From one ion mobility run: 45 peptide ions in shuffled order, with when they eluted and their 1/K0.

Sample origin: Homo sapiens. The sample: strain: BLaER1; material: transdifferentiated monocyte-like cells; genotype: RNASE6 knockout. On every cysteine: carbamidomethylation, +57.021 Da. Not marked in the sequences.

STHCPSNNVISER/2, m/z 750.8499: 9.4 min, 1/K0 0.996
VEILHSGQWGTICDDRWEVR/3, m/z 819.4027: 67.4 min, 1/K0 0.974
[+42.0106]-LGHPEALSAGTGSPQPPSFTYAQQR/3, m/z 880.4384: 63.6 min, 1/K0 0.973
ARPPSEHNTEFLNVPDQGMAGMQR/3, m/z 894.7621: 50.9 min, 1/K0 0.957
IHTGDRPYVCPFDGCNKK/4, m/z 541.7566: 22.3 min, 1/K0 0.846
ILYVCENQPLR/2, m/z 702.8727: 48.0 min, 1/K0 0.981
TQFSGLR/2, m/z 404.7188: 17.7 min, 1/K0 0.732
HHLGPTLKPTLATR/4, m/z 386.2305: 19.8 min, 1/K0 0.774
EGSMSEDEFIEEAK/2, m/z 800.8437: 48.6 min, 1/K0 1.038
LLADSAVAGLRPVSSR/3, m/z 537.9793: 50.7 min, 1/K0 0.867
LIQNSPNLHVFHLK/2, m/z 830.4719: 48.4 min, 1/K0 1.154
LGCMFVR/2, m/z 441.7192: 36.6 min, 1/K0 0.783
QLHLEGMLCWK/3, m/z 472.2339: 69.2 min, 1/K0 0.735
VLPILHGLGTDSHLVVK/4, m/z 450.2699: 66.8 min, 1/K0 0.801
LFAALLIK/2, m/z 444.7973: 73.0 min, 1/K0 0.798
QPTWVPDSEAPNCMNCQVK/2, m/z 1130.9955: 54.1 min, 1/K0 1.211
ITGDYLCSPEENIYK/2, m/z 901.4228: 56.9 min, 1/K0 1.084
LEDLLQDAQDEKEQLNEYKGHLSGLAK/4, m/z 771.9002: 72.3 min, 1/K0 0.966
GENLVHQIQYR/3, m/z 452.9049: 29.1 min, 1/K0 0.742
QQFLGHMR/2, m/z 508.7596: 15.4 min, 1/K0 0.855
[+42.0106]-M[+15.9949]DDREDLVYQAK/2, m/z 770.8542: 33.3 min, 1/K0 1.022
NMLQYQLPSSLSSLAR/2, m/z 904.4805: 80.4 min, 1/K0 1.111
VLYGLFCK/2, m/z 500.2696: 60.5 min, 1/K0 0.831
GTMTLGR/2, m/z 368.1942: 11.0 min, 1/K0 0.757
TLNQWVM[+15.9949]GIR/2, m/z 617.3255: 58.8 min, 1/K0 0.900
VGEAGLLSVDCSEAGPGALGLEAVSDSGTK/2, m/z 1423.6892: 81.4 min, 1/K0 1.441
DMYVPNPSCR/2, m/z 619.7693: 35.8 min, 1/K0 0.911
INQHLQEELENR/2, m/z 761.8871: 26.1 min, 1/K0 0.997
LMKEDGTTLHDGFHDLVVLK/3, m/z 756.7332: 61.4 min, 1/K0 0.915
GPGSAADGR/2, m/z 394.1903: 6.2 min, 1/K0 0.735
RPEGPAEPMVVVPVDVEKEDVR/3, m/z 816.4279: 58.0 min, 1/K0 0.962
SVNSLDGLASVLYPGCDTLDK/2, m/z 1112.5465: 85.5 min, 1/K0 1.242
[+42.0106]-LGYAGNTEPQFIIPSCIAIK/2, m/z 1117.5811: 86.7 min, 1/K0 1.232
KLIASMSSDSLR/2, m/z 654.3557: 29.9 min, 1/K0 0.988
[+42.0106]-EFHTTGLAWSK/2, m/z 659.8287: 60.3 min, 1/K0 0.950
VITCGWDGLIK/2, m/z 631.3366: 67.0 min, 1/K0 0.931
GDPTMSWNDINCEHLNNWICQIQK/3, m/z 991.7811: 83.2 min, 1/K0 1.008
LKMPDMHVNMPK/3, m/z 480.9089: 48.9 min, 1/K0 0.746
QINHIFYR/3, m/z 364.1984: 24.0 min, 1/K0 0.730
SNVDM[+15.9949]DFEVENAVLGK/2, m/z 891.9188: 67.6 min, 1/K0 1.090
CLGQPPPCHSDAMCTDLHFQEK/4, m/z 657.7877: 44.2 min, 1/K0 0.929
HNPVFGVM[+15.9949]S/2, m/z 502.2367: 27.9 min, 1/K0 0.813
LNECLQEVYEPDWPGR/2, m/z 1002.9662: 70.7 min, 1/K0 1.147
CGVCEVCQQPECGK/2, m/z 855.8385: 16.9 min, 1/K0 1.025
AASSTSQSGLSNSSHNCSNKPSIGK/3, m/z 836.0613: 8.6 min, 1/K0 0.997